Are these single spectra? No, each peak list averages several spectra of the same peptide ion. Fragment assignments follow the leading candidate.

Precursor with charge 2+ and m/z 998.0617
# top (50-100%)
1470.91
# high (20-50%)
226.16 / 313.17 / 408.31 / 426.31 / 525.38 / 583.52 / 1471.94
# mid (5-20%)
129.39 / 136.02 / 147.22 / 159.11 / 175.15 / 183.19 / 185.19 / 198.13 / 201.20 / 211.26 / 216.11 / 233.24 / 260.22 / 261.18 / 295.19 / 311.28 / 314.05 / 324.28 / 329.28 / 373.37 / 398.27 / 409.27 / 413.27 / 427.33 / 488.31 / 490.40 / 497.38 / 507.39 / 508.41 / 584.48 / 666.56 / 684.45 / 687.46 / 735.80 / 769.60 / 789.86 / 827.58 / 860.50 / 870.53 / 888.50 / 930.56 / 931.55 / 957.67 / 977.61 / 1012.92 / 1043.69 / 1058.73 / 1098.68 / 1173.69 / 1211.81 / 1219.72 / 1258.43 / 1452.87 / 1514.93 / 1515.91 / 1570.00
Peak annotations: [(147.22, "y1 +K"), (260.22, "y2 +L"), (373.37, "y3 +L"), (583.52, "y5 +PL"), (769.60, "y6 +W"), (870.53, "y7 +T"), (957.67, "y8 +S"), (1058.73, "y9 +T"), (1173.69, "y10 +D"), (687.46, "y12²⁺ +SL"), (1470.91, "y13 +P"), (1570.00, "y14 +V"), (226.16, "b2 +PQ"), (313.17, "b3 +S"), (426.31, "b4 +L"), (525.38, "b5 +V"), (1452.87, "y13-H2O"), (295.19, "b3-H2O"), (408.31, "b4-H2O"), (507.39, "b5-H2O"), (198.13, "a2"), (398.27, "a4"), (497.38, "a5"), (159.11, "imm. W"), (427.33, "b4 M+1"), (584.48, "y5 M+1"), (1471.94, "y13 M+1")]
Possible peptides: {"PQSLVPSLDTSTWPLLLK": "99%"}
Calculated monoisotopic mass: 1994.1088 Da
Explained intensity: 65%
Order taken from the database: P1-Q2, S7-L8, P14-L15

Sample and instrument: Organism(s): Zea mays. The peptide ions were fragmented by HCD. The fragment scans are low resolution (about ±0.5 m/z).